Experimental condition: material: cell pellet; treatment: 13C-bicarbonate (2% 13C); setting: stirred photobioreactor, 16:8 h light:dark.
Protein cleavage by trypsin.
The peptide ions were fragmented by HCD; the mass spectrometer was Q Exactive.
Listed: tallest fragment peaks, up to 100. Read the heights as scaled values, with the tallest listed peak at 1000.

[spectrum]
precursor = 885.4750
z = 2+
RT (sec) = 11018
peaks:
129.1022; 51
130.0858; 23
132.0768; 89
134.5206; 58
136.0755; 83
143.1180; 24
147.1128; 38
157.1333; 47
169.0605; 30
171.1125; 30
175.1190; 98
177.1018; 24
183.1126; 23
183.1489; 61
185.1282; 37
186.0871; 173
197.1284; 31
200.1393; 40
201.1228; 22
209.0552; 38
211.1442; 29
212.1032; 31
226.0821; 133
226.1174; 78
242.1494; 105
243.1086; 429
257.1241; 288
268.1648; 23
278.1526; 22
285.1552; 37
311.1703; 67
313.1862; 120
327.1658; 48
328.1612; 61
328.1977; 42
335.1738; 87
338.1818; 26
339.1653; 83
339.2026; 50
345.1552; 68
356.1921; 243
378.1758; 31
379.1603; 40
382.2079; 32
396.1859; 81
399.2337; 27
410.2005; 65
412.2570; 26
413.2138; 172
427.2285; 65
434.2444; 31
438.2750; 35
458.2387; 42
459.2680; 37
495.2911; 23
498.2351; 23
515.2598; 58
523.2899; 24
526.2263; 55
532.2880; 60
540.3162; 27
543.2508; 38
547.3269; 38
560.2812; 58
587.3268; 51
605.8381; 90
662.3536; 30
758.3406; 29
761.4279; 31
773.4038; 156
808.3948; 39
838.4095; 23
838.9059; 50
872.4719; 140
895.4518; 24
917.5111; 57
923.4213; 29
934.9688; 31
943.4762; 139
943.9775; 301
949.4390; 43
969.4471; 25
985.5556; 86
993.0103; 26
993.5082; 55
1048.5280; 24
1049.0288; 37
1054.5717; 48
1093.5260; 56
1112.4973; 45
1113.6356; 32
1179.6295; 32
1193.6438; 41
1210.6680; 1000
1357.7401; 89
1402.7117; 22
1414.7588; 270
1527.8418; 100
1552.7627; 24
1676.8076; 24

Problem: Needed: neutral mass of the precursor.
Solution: The value is 1768.935 Da, the product of (m/z − 1.00728) and 2.

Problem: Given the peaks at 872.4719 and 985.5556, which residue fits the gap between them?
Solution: For a gap of 113.0837, the match is leucine or isoleucine (L/I), with residue mass 113.0841.

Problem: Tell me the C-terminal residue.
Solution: Arginine (R).

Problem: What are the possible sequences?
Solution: NQLGFPQIVWQNAVR
ID confidence: 0.99

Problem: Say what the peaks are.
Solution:
internal-LG-CO: 143.1180
internal-LG: 171.1125
y1: 175.1190
internal-NA: 186.0871
b2-NH3: 226.0821
internal-PQ: 226.1174
internal-QL: 242.1494
b2: 243.1086
internal-NAV: 285.1552
a3: 328.1977
b3-H2O: 338.1818
b3-NH3: 339.1653
internal-PQI: 339.2026
b3: 356.1921
b4-NH3: 396.1859
b4: 413.2138
y4: 459.2680
a5: 532.2880
b5-NH3: 543.2508
b5: 560.2812
y5: 587.3268
y10^2: 605.8381
y6: 773.4038
y7: 872.4719
y8: 985.5556
y10-NH3: 1193.6438
y10: 1210.6680
y11: 1357.7401
y12: 1414.7588
y13: 1527.8418